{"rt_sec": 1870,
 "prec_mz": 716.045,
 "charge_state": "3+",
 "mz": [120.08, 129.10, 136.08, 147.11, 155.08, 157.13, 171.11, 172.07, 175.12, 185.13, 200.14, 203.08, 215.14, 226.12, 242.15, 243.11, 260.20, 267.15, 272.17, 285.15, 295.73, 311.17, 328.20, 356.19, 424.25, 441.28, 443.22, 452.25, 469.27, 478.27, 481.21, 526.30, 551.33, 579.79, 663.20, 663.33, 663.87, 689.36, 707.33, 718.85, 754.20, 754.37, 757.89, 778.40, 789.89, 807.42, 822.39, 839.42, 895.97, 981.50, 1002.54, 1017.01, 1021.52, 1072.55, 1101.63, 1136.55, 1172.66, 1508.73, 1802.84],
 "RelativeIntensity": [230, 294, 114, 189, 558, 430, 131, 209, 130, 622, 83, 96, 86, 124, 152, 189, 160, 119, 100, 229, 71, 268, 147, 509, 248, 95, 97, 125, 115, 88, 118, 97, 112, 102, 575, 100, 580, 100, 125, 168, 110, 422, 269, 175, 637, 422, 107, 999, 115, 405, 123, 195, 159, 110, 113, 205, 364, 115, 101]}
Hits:
1) LAGNIVAANSVDDKTQAAM[+15.9949]LK [very strong, 99%]
Calculated monoisotopic mass: 2145.1100 Da | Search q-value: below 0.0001 | Taxon: Caenorhabditis elegans | Measured neutral mass: 2145.113 Da | Order taken from the database: N9-V11, D12-K14, T15-A17, A18-M19
Matched peaks:
129.10 → y1-18
147.11 → y1
157.13 → a2
171.11 → VA internal
172.07 → GN internal
185.13 → b2
242.15 → b3
243.11 → AGN internal
260.20 → y2
285.15 → GNI internal
328.20 → a4
356.19 → b4
441.28 → a5
452.25 → b5-17
469.27 → b5
478.27 → y4
718.85 → y13^2
754.37 → y14^2
757.89 → y15-64^2
778.40 → y7
789.89 → y15^2
807.42 → y16-64^2
839.42 → y16^2
895.97 → y17^2
981.50 → y19^2
1017.01 → y20^2
1072.55 → y10-64
1136.55 → y10

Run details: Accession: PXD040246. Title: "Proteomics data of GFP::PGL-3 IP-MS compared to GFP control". Organism(s): Caenorhabditis elegans. Sample details: material: embryos; treatment: heat stress (26 °C); extract: GFP-Trap immunoprecipitation. Enzyme used for proteolysis: trypsin. Precursors were fragmented using HCD; instrument: Orbitrap Exploris 480.